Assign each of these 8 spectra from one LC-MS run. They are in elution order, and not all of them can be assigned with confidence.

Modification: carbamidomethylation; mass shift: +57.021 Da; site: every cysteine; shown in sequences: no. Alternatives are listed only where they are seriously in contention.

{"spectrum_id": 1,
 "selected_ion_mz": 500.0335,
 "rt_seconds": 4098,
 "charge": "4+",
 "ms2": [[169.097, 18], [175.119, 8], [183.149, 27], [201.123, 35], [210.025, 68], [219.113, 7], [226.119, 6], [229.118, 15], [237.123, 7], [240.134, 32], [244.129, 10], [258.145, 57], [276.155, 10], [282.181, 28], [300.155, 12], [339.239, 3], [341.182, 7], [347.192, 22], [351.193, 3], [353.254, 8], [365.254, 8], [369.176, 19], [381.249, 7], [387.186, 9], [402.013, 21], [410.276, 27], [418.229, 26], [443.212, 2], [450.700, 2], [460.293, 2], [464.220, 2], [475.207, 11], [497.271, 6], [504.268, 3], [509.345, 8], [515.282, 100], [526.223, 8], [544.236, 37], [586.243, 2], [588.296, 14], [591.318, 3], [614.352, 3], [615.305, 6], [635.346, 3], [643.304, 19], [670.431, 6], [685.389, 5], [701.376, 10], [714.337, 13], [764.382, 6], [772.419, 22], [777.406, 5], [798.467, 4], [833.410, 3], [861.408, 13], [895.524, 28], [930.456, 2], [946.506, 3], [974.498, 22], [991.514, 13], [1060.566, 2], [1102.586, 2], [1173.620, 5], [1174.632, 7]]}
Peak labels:
y2 276.155
y3 347.192
y4 418.229
y5 515.282
y5^2 258.145
y6 614.352
y7 685.389
y8 798.467
y9 895.524
b2 244.129
b6 544.236
b7 643.304
b8 714.337
b9 861.408
b10 974.498
b11 1102.586
y5-H2O 497.271
b2-H2O 226.119
b6-H2O 526.223
b12-H2O^2 591.318
a7 615.305
a9 833.410
int. PA 169.097
int. AF 219.113
int. PAA 240.134
int. PLA 282.181
int. IKP 339.239
int. PAAE 369.176
int. PLAV 381.249
int. KPLA 410.276
int. AFIK 460.293
Top hit: KDGAGDVAFIKPLAVPAAEK
Assignment confidence: confident
PTMs: none
Calculated mass: 1996.0993 Da
Precursor error: +2.8 ppm
Precursor neutral mass: 1996.105 Da
Peptide ends: one end was not made by the enzyme

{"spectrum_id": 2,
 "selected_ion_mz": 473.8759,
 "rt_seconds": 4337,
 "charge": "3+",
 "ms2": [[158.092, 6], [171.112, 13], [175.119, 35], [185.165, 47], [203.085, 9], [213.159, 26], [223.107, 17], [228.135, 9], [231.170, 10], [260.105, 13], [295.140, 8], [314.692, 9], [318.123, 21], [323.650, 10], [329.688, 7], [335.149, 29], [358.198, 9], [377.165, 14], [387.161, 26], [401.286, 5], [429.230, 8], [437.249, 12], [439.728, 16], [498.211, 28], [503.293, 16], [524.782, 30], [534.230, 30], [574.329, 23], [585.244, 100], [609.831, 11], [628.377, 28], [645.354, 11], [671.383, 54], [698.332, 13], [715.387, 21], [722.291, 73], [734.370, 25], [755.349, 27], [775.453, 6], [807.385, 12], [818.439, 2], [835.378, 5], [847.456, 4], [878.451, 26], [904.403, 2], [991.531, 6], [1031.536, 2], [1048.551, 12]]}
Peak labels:
y1 175.119
y2 335.149
y3 498.211
y4 585.244
y5 698.332
y6 755.349
b3 387.161
b4 534.230
b6 722.291
b7 835.378
y1-NH3 158.092
y2-NH3 318.123
b8-H2O 904.403
a7 807.385
int. GL 171.112
Top hit: N[+0.9840]RDFMGLSYCR
Assignment confidence: confident
PTMs: deamidation on N1
Calculated mass: 1418.6071 Da
Precursor error: -0.9 ppm
Precursor neutral mass: 1418.606 Da

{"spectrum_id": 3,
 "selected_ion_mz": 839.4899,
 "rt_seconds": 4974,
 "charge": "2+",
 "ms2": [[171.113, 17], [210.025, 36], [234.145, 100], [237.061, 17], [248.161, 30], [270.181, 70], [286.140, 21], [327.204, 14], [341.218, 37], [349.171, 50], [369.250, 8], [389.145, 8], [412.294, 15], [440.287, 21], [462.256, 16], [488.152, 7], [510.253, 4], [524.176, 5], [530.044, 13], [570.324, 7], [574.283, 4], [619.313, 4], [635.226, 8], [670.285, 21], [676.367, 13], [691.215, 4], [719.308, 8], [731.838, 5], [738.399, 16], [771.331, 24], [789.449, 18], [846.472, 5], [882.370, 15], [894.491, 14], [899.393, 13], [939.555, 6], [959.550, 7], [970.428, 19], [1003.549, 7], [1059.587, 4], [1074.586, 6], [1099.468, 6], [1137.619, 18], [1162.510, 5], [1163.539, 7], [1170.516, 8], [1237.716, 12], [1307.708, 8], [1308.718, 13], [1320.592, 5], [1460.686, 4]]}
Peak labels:
y2 234.145
y12 1308.718
b4 369.250
b6 570.324
Top hit: AALINSTKSPISFLSK picked at isotope +1
Assignment confidence: doubtful
Precursor neutral mass: 1676.965 Da (M+1 peak)

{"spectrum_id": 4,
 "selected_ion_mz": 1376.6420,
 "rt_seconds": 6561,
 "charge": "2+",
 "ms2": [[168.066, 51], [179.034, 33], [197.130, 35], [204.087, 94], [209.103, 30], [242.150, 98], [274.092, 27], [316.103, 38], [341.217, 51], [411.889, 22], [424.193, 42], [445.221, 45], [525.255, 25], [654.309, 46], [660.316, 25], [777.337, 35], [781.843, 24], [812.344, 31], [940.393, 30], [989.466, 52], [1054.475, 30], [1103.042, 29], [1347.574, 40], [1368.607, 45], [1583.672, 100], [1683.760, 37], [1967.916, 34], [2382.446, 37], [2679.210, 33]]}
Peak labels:
y4 445.221
y6 660.316
y9 989.466
y12 1368.607
y14 1583.672
y18 1967.916
b2 242.150
b3 341.217
b6-NH3 654.309
b9-NH3 940.393
int. HA 209.103
int. SQHA 424.193
Top hit: QLVSNENGDLVSQYTDSLESQHAFA
Assignment confidence: fairly confident
PTMs: none
Calculated mass: 2751.2624 Da
Precursor error: +2.6 ppm
Precursor neutral mass: 2751.269 Da
Peptide ends: one end was not made by the enzyme

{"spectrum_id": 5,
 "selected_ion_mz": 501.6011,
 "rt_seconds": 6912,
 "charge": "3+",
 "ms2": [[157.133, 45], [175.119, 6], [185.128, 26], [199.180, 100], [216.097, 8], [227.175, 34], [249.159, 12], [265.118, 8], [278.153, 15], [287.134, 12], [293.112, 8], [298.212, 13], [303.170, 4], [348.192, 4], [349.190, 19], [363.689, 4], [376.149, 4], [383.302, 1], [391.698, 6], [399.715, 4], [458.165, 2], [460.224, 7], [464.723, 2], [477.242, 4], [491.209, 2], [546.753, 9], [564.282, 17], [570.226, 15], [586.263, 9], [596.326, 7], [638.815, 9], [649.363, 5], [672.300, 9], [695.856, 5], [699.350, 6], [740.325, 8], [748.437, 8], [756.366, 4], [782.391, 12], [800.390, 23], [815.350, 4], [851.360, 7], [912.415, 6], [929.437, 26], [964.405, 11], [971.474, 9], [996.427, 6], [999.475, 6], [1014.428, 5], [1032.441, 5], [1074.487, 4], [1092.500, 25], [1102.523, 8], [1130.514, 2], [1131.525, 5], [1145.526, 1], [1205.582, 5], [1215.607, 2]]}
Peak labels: none made
Top hit: unknown
Precursor neutral mass: 1501.781 Da

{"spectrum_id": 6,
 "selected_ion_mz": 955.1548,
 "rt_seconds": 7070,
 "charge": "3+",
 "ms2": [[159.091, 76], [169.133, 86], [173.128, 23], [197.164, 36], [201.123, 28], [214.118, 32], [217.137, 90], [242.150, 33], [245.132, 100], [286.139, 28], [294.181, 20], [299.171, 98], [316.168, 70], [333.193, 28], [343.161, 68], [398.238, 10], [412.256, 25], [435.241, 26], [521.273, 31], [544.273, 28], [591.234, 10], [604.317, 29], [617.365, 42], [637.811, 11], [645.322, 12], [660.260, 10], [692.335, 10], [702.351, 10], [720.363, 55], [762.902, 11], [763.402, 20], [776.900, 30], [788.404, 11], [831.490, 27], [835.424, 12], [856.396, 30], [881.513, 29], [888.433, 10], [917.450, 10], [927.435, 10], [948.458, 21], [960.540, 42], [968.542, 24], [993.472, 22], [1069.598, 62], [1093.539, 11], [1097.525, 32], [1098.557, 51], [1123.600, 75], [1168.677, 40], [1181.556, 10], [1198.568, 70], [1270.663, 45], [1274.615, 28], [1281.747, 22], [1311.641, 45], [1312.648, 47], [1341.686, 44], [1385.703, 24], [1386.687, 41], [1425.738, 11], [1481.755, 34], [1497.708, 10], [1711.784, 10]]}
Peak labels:
y2 333.193
y4 521.273
y7 835.424
y9 1097.525
y10 1198.568
y11 1311.641
y13 1481.755
b10 1098.557
b13^2 720.363
b14^2 776.900
y2-NH3 316.168
y10-NH3 1181.556
b3-H2O^2 169.133
int. LGD 286.139
immonium W 159.091
y11 isotope 1312.648
Top hit: KILGDLVEDDHFGLITFDNTVSTWK
Assignment confidence: fairly confident
PTMs: none
Calculated mass: 2862.4440 Da
Precursor error: -0.5 ppm
Precursor neutral mass: 2862.443 Da
Peptide ends: one end was not made by the enzyme

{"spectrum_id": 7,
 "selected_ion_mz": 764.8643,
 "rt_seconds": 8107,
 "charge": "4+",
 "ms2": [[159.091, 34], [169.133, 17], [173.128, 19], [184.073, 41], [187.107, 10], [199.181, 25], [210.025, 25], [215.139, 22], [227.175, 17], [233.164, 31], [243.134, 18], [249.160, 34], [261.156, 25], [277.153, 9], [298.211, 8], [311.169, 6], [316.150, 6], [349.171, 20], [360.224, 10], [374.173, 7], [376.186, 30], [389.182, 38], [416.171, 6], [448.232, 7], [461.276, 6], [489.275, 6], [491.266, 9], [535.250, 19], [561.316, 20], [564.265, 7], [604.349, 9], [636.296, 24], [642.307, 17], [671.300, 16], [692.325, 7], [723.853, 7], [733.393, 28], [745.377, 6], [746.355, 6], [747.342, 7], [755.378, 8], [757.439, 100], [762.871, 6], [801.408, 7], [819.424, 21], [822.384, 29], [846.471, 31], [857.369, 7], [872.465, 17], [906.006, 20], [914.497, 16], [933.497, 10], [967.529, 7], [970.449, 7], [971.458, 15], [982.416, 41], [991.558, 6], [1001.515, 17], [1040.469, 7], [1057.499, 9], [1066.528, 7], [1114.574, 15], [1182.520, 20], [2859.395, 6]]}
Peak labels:
y3 349.171
y4 535.250
y5 636.296
y6 822.384
y7 982.416
y9 1182.520
y15^2 970.449
b10 1001.515
b4-H2O 311.169
immonium W 159.091
Top hit: GASLDFISLPDSKNEWISICWTWDSK picked at isotope +1
Assignment confidence: tentative
Runners-up: GASLDFISLPDSKN[+0.9840]EWISICWTWDSK [tentative]
Precursor neutral mass: 3055.428 Da (M+1 peak)

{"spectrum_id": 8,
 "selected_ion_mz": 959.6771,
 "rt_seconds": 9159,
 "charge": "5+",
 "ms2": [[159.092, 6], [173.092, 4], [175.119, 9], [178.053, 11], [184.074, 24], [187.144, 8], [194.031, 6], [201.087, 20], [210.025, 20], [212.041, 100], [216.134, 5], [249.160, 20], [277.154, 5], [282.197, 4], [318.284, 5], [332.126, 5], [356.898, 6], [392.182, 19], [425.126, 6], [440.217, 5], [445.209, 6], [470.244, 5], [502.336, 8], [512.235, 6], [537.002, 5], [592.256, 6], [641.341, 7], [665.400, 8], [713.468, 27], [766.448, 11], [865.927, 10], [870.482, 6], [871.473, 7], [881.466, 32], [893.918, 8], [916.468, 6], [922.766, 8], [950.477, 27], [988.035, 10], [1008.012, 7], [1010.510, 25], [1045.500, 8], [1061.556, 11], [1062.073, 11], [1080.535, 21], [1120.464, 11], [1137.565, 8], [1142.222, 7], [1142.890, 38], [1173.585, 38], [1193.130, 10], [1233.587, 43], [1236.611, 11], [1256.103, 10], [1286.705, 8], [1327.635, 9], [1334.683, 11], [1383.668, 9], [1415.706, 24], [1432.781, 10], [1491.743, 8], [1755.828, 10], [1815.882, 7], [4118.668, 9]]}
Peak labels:
y1 175.119
y4 502.336
y5 665.400
y6 766.448
y7 881.466
y8 1010.510
y9 1173.585
y11 1415.706
y18^2 1080.535
b9 1120.464
b15^2 893.918
b16^2 950.477
immonium W 159.092
Top hit: NTNNNEYNRLPWNVGLLNYETIAEETVSKEIYEDTYTLLR picked at isotope +2
Assignment confidence: fairly confident
PTMs: none
Calculated mass: 4791.3304 Da
Precursor neutral mass: 4793.349 Da (M+2 peak)

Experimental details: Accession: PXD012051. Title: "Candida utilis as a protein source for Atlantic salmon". The sample derives from Salmo salar. Sample details: material: blood plasma. The protease used was trypsin. Tandem mass spectra were obtained on Q Exactive.